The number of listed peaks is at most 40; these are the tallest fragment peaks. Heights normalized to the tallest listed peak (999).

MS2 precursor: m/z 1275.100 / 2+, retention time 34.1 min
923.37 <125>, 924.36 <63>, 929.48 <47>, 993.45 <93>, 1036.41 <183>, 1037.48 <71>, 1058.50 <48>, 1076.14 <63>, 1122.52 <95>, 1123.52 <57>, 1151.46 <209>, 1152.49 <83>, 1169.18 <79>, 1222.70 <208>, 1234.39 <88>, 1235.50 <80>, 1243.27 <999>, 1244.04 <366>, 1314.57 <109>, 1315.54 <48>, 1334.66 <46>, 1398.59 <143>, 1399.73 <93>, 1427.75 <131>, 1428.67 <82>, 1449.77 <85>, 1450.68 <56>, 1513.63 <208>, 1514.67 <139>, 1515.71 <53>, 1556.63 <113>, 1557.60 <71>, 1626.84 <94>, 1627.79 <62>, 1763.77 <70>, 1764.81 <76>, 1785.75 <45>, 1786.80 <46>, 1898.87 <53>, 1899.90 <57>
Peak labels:
993.45 → y8+
1122.52 → y9+
1398.59 → y11+
1513.63 → y12+
1626.84 → y13+
1763.77 → y14+
1076.14 → y17++
1169.18 → y19++
923.37 → b8+
1036.41 → b9+
1151.46 → b10+
1314.57 → b11+
1427.75 → b12+
1556.63 → b13+
1785.75 → b15+
1898.87 → b16+
924.36 → b8+ isotope
1037.48 → b9+ isotope
1152.49 → b10+ isotope
1315.54 → b11+ isotope
1399.73 → y11+ isotope
1428.67 → b12+ isotope
1514.67 → y12+ isotope
1557.60 → b13+ isotope
1627.79 → y13+ isotope
1764.81 → y14+ isotope
1786.80 → b15+ isotope
1899.90 → b16+ isotope
Ranked matches:
#1 IVADEEEHIDYLETQLELM(ox)DK 0.99
Calculated mass: 2548.1891 Da
Intensity explained: 56%
Bond coverage: 11 of 20
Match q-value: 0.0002
Species: Mycobacterium tuberculosis
Measured neutral mass: 2548.185 Da
Residues the ladder does not order: I1-V2, A3-D4, T14-Q15, E17-K21

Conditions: Source species: Mycobacterium tuberculosis variant bovis BCG. Enzyme: trypsin. Measurements were performed with LTQ Orbitrap Velos Pro as the instrument. MS2 resolution: low (0.5 m/z tolerance).